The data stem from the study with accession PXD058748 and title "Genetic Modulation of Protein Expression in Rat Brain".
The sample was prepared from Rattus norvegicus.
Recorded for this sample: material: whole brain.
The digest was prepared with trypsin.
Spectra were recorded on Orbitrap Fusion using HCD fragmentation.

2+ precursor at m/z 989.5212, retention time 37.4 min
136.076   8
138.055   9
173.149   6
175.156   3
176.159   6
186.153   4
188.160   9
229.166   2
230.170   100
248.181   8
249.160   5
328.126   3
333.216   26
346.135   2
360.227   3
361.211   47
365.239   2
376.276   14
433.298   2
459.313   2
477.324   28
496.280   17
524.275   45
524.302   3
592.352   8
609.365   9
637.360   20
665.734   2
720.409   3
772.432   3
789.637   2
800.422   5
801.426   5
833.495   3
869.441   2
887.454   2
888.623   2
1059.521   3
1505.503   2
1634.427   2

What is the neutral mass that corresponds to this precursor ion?
(m/z − 1.00728) × 2 = 1977.028 Da.

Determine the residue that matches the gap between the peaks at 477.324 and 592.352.
That is a gap of 115.028, so it matches aspartate (D) (residue mass 115.027).

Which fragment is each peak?
  376.276 y1 +K[+229.1629]
  477.324 y2 +T
  592.352 y3 +D
  720.409 y4 +Q
  833.495 y5 +L
  361.211 b1 +[+229.1629]-M
  524.275 b2 +Y
  637.360 b3 +I
  800.422 b4 +Y
  887.454 b5 +S
  459.313 y2-H2O
  869.441 b5-H2O
  333.216 a1
  496.280 a2
  609.365 a3
  772.432 a4
  346.135 internal SGNS
  136.076 Y immonium
  230.170 intact tag

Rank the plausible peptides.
{"[+229.1629]-MYIYSGNSLQDTK[+229.1629]": "99%"}

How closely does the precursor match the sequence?
Expected m/z 989.5214; deviation -0.2 ppm.

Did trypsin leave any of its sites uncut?
None.

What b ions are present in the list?
b1, b2, b3, b4 and b5.

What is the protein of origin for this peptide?
Phagosome assembly factor 1 (Phaf1, O08654), residues 171 to 183.